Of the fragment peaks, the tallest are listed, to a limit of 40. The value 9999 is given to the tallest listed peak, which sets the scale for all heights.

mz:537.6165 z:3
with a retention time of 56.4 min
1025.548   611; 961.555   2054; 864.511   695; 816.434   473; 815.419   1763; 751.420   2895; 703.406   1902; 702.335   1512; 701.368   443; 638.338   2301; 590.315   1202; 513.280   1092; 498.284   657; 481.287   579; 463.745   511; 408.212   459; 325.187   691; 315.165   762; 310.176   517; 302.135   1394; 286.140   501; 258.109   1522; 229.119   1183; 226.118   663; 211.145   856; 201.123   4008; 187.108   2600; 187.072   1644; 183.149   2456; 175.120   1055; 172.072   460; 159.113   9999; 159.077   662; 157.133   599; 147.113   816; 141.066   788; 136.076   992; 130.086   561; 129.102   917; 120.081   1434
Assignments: 175.12 -> y1; 702.34 -> y6; 815.42 -> y7; 408.21 -> y7^2+; 1025.55 -> y9; 513.28 -> y9^2+; 187.11 -> b2; 302.14 -> b3; 638.34 -> y6-CH4SO; 751.42 -> y7-CH4SO; 961.56 -> y9-CH4SO; 159.11 -> a2; 286.14 -> DIG internal; 325.19 -> NPI internal
Best match: SVDIGNPILGM(ox)HSVR
ID confidence: secure
Other contenders: -
Modifications: oxidation on M11 | Monoisotopic mass: 1609.8246 Da | Error: +1.9 ppm | Explained intensity: 51% | Bond coverage: 6 of 14 | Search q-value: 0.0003 | From protein: M18 family aminopeptidase (TDE_0829, Q73PH0) | Measured neutral mass: 1609.828 Da

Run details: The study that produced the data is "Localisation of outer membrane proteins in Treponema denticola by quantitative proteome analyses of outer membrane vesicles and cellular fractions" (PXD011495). The origin of the sample is Treponema denticola ATCC 35405. Sample details: strain: ATCC 35405. Enzymatic digestion was performed using trypsin. MS2 spectra: HCD, acquired on Q Exactive.